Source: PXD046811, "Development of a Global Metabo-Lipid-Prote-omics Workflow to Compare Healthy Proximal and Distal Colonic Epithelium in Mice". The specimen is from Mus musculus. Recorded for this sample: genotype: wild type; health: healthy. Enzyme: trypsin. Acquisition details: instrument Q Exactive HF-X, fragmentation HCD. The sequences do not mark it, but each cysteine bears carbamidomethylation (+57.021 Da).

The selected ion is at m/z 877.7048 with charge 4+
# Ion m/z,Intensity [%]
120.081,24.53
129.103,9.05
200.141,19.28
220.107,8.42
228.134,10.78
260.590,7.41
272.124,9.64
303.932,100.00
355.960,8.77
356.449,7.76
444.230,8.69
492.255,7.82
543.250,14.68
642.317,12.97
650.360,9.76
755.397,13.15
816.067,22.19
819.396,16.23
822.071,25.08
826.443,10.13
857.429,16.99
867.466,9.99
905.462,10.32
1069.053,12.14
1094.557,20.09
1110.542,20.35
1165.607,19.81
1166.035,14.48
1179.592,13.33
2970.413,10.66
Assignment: NISQKDIEDSIKGELSGHFEDLLLAIVHCAR
Match confidence: 60%
Runners-up: something else (confidence 40%)
Measured neutral mass: 3506.790 Da
What each peak is: 543.250 (y4), 272.124 (y4++), 642.317 (y5), 755.397 (y6), 826.443 (y7), 1069.053 (y19++), 228.134 (b2), 819.396 (b22+++), 200.141 (a2), 120.081 (imm(F))